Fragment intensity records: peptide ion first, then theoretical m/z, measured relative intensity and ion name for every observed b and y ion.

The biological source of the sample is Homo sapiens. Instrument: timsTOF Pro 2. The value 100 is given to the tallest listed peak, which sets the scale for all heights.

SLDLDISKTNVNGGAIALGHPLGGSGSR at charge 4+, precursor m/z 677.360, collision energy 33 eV
316.150 46 b3
406.204 52 y4
429.234 33 b4
434.225 92 y9++
487.264 34 b9++
519.278 87 y11++
544.261 46 b5
544.285 66 b10++
554.797 83 y12++
611.339 70 y13++
633.331 53 y7
657.345 64 b6
675.368 43 y15++
679.352 25 b13++
703.879 93 y16++
707.862 54 b14++
730.384 76 y8
835.441 43 b17++
872.472 79 b8
891.983 100 b18++
920.494 40 b19++
924.465 93 y10
973.520 25 b9
1037.549 73 y11
1037.550 11 b21++
1087.563 28 b10
1221.670 43 y13

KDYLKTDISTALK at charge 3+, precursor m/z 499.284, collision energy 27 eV
331.234 27 y3
375.213 28 b6++
407.193 41 b3
432.282 49 y4
432.727 51 b7++
488.787 61 y9++
489.269 55 b8++
519.314 84 y5
520.277 56 b4
583.309 41 b10++
626.861 29 y11++
632.398 33 y6
648.372 40 b5
675.369 68 b12++
684.374 100 y12++
747.425 30 y7
749.419 18 b6
848.472 40 y8
864.446 34 b7
976.567 16 y9
1064.562 12 b9
1089.651 22 y10
1165.610 18 b10
1236.647 39 b11

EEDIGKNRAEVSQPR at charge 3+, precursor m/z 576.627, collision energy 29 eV
259.092 8 b2
272.172 12 y2
374.119 13 b3
471.759 13 y8++
487.203 10 b4
487.262 14 y4
528.781 16 y9++
586.331 13 y5
592.828 28 y10++
621.339 100 y11++
677.881 14 y12++
715.373 14 y6
728.855 17 b13++
735.395 26 y13++
786.363 6 b7
786.410 12 y7
799.916 20 y14++

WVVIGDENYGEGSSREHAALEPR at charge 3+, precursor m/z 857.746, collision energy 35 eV
286.155 48 b2
385.223 36 b3
498.307 52 b4
539.791 32 y9++
555.329 25 b5
585.336 22 y5
655.334 33 y12++
670.356 51 b6
748.366 56 y14++
793.432 14 y7
951.440 57 y17++
1008.954 38 y18++
1037.465 100 y19++
1086.011 46 b20++
1094.007 44 y20++
1143.541 34 y21++
1150.533 26 b21++
1193.075 44 y22++
1262.569 28 b11
1493.654 30 b14